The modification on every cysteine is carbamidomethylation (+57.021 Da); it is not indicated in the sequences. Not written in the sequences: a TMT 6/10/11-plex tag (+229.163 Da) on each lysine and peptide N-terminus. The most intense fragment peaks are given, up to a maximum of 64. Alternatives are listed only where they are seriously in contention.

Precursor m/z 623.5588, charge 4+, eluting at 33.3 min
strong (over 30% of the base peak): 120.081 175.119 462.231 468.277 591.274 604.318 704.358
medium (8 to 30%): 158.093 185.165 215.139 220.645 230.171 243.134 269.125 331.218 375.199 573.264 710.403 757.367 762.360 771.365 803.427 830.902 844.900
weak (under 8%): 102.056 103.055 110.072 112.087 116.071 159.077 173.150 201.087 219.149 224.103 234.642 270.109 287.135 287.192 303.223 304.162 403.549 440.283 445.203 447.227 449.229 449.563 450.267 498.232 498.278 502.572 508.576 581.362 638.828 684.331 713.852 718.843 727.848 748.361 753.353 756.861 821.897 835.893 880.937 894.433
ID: THIEQ(+0.98)RPDCSSFVIESAER (confidence 0.98)
PTMs: deamidation on Q5
Chemical formula: C102[13C]4H168N29[15N]O37S
Monoisotopic mass: 2490.2012 Da
Precursor mass error: +2.0 ppm
Share of listed intensity explained: 80%
Fragment annotation:
Imm-E	102.06
Imm-H	110.07
Imm-R-NH3	112.09
Imm-F	120.08
y_1-NH3	158.09
int(SA)	159.08
y_1	175.12
int(AE)	201.09
int(IE-CO)	215.14
whole tag	230.17
b_2^2	234.64
int(IE)	243.13
y_2-NH3	287.14
a_1	303.22
y_2	304.16
b_1	331.22
y_3	375.20
a_2	440.28
y_4-NH3	445.20
b_2-H2O	450.27
y_4	462.23
b_2	468.28
int(Q(+0.98)RPD)	498.23
b_6^2	498.28
y_5-H2O	573.26
b_3	581.36
y_5	591.27
b_8^2	604.32
b_9^2	684.33
y_6	704.36
b_4	710.40
b_10-H2O^2	718.84
b_10^2	727.85
b_11-H2O^2	762.36
b_11^2	771.37
y_7	803.43
b_12-H2O^2	835.89
b_12^2	844.90
b_13^2	894.43

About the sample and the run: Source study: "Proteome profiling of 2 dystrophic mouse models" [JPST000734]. The sample originates from Mus musculus. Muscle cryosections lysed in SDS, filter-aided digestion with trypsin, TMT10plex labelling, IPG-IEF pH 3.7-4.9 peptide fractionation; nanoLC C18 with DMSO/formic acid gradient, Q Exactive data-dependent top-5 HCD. Recorded for this sample: strain: C57BL/6 background; material: tibialis anterior muscle; health: mixed: healthy and Duchenne muscular dystrophy models; multiplexed genotypes: wild type, mdx, mdx52 (3 mice each); fraction: IEF fraction 49. Protease: trypsin. Which instrument and fragmentation? Q Exactive and HCD.